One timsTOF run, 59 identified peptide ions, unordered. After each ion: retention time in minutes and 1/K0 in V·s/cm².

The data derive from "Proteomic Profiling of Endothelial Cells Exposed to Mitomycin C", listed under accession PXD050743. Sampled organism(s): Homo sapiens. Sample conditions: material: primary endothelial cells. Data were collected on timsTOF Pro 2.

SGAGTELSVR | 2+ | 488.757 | 12.6 min | 0.839
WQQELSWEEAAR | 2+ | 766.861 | 33.0 min | 1.014
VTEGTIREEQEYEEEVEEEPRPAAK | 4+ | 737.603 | 23.5 min | 0.942
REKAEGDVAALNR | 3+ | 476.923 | 8.9 min | 0.792
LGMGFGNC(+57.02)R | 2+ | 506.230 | 21.4 min | 0.840
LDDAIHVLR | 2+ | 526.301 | 23.5 min | 0.894
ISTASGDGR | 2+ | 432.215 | 5.8 min | 0.782
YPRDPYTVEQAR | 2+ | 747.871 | 14.6 min | 1.006
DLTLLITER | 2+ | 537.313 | 46.3 min | 0.889
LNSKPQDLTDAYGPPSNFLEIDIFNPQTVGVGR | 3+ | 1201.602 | 60.7 min | 1.126
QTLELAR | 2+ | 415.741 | 15.7 min | 0.816
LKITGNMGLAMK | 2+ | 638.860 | 29.8 min | 0.968
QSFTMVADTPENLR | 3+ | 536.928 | 33.9 min | 0.847
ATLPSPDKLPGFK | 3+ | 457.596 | 34.3 min | 0.758
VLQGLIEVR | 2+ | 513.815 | 35.6 min | 0.871
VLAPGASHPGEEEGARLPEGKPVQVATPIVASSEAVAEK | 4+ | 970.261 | 35.7 min | 1.140
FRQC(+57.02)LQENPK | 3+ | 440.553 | 9.1 min | 0.703
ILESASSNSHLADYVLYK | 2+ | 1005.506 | 36.1 min | 1.201
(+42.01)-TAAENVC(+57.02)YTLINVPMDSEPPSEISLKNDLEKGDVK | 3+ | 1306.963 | 55.2 min | 1.215
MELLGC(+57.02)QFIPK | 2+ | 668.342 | 49.4 min | 0.999
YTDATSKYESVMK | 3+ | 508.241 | 16.2 min | 0.800
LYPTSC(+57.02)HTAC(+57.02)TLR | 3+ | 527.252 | 14.1 min | 0.869
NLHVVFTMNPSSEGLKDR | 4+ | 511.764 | 33.6 min | 0.852
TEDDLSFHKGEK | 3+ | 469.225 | 9.3 min | 0.762
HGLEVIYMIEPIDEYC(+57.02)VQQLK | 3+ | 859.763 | 57.6 min | 0.969
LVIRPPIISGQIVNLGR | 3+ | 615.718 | 53.1 min | 0.857
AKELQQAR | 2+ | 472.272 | 5.4 min | 0.822
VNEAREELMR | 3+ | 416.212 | 11.2 min | 0.733
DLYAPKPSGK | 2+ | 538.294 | 11.0 min | 0.904
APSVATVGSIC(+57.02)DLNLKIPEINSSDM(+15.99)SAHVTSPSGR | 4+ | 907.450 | 50.3 min | 1.112
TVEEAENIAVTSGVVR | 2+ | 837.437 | 30.7 min | 1.066
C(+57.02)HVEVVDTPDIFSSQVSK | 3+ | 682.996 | 38.4 min | 0.846
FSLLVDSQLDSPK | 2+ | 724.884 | 45.1 min | 1.061
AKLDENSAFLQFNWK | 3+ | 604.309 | 47.3 min | 0.794
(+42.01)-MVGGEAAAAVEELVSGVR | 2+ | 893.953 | 63.9 min | 1.193
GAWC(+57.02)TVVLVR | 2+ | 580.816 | 39.9 min | 0.890
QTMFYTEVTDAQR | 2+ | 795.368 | 30.3 min | 1.056
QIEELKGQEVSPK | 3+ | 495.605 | 13.5 min | 0.852
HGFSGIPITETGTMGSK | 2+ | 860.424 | 30.9 min | 1.084
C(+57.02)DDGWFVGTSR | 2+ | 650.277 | 29.8 min | 0.918
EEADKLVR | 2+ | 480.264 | 8.8 min | 0.860
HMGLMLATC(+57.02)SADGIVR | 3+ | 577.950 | 37.9 min | 0.900
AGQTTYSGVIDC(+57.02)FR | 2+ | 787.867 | 34.0 min | 1.036
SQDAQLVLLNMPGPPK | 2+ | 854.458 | 48.6 min | 1.086
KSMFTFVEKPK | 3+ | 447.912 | 22.6 min | 0.774
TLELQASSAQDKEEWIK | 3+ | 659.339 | 30.4 min | 0.932
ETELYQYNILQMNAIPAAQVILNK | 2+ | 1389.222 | 61.2 min | 1.424
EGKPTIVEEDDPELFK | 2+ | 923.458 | 32.0 min | 1.158
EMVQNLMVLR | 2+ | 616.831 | 42.4 min | 0.955
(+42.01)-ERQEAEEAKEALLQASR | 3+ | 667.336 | 29.5 min | 0.944
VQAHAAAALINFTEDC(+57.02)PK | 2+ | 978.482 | 35.7 min | 1.166
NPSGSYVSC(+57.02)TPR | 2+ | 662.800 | 11.3 min | 0.974
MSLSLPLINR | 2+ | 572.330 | 52.0 min | 0.881
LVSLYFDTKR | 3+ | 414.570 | 31.2 min | 0.771
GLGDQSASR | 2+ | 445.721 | 6.6 min | 0.786
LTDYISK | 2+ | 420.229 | 14.3 min | 0.799
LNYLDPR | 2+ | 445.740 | 20.8 min | 0.829
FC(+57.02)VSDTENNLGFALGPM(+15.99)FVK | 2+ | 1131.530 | 55.4 min | 1.237
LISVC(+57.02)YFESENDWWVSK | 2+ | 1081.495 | 57.1 min | 1.219